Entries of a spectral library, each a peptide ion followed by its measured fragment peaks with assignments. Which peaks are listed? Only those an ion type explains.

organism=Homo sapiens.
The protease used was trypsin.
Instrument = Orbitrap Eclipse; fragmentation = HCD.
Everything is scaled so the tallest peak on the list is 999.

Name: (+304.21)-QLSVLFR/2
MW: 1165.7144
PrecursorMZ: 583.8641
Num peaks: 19
120.08 536 Imm-F
158.09 159 y1-NH3+
175.12 999 y1+
300.19 142 int(LSV)
305.16 443 y2-NH3+
305.21 169 tag ion
322.19 190 y2+
418.24 191 y3-NH3+
433.27 424 b1+
435.27 144 y3+
546.36 229 b2+
615.38 237 b3-H2O+
621.37 158 y5+
633.39 675 b3+
704.46 139 a4+
714.45 200 b4-H2O+
732.46 669 b4+
734.45 254 y6+
845.54 359 b5+
Est. probability: 0.99